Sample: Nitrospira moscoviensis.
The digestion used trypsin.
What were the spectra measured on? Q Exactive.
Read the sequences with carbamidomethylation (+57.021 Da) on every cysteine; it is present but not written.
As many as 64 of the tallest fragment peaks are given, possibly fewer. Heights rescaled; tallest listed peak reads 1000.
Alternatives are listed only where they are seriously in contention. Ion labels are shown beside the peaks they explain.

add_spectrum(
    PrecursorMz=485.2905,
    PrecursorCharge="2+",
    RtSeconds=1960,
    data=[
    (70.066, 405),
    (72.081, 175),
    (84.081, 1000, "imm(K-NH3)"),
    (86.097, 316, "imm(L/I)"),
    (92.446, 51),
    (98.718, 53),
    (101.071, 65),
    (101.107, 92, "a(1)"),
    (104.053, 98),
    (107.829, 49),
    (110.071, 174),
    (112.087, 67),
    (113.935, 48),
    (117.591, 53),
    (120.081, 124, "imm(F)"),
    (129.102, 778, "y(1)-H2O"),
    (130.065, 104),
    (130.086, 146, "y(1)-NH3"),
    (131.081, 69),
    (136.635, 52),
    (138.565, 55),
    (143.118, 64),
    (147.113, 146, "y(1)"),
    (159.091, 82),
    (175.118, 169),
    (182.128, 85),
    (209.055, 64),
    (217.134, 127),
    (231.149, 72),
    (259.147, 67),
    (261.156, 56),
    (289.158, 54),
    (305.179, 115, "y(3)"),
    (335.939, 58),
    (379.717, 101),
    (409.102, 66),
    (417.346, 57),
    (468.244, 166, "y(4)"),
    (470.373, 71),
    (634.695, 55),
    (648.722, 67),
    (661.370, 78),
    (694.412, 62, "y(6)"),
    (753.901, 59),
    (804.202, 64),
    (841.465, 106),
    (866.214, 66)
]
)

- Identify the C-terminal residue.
  Residue: lysine (K).

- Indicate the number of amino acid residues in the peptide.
  Peptide length = 8 residues.

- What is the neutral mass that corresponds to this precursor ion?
  Using (m/z − 1.00728) × 2, the mass is 968.566 Da.

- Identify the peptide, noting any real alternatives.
  1. KFLLYGTK, 0.99

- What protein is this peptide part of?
  Putative Aminomethyltransferase, glycine cleavage system T protein (NITMOv2_0944, A0A0K2G8U3), residues 138 to 145.